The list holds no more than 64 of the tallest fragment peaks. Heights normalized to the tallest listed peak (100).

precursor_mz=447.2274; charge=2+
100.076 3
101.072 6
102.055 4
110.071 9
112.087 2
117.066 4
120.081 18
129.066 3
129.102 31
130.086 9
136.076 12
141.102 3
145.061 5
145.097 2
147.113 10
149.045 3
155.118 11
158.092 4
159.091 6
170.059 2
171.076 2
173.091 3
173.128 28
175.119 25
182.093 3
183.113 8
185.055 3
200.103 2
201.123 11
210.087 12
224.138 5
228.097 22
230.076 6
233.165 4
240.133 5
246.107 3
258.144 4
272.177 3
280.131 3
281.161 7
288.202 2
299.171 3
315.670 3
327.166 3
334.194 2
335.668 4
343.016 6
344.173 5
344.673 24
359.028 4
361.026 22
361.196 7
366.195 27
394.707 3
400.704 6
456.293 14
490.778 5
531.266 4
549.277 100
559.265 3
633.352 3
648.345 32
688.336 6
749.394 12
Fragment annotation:
* 175.12 = y1 +R
* 361.20 = y2 +W
* 549.28 = y4 +TS
* 648.35 = y5 +V
* 749.39 = y6 +T
* 145.06 = b2 +GS
* 246.11 = b3 +T
* 158.09 = y1-NH3
* 344.17 = y2-NH3
* 531.27 = y4-H2O
* 315.67 = y5-H2O++
* 366.20 = y6-H2O++
* 228.10 = b3-H2O
* 327.17 = b4-H2O
* 117.07 = a2
* 173.13 = int. TV-CO
* 183.11 = int. TV-H2O
* 201.12 = int. TV
* 112.09 = imm(R-NH3)
* 159.09 = imm(W)
Top candidate: GSTVTSWR (confidence 98%)
Elemental formula: C38H60N12O13
Precursor mass error: -0.0 ppm
Explained intensity: 51%
Precursor neutral mass: 892.440 Da
Order not shown by the fragments: G1-S2, T5-S6

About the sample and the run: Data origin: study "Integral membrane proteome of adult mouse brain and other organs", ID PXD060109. The material is from Mus musculus. Conditions of this sample: genotype: wild type; material: lung; extract: integral membrane fraction (carbonate-extracted); time: adult. Proteolytic enzyme: trypsin.